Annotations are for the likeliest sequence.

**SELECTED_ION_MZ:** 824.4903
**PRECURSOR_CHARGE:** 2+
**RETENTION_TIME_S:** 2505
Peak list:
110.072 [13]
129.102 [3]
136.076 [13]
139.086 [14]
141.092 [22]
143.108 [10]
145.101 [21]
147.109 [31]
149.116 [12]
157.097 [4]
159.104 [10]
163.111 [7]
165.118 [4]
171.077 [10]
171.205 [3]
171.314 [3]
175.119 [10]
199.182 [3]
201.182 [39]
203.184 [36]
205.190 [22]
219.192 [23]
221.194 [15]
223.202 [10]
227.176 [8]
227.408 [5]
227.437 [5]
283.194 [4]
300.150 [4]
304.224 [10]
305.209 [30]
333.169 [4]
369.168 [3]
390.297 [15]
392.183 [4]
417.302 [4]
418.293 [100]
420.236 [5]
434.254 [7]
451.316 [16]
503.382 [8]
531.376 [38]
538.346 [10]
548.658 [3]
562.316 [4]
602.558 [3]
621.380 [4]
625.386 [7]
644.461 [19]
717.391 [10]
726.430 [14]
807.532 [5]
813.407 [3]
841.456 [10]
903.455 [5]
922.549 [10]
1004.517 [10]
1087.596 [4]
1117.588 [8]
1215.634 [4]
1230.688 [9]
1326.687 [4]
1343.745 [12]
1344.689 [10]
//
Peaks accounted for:
451.316	y1
538.346	y2
625.386	y3
726.430	y4
841.456	y5
1004.517	y6
1117.588	y7
1230.688	y8
418.293	b1
531.376	b2
644.461	b3
807.532	b4
922.549	b5
390.297	a1
503.382	a2
392.183	internal-LYD
136.076	immonium Y
305.209	intact tag
Match: (+304.21)-IILYDTSSK(+304.21)
Probability correct: 99%
PTMs: an iTRAQ 8-plex tag on the N-terminus and an iTRAQ 8-plex tag on K9; Molecular formula: C61[13C]14H126N16[15N]2O22; Calculated mass: 1646.9704 Da; Mass error: -2.7 ppm; Explained intensity: 42%; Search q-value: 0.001; Precursor neutral mass: 1646.966 Da; Order not shown by the fragments: none

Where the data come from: In terms of species, the sample is from Capra hircus. Conditions of this sample: strain: Anhui white goat; material: ovary; itraq mix: prepubertal and pubertal ovaries. Proteins were proteolysed with trypsin. Instrument of acquisition: Q Exactive HF.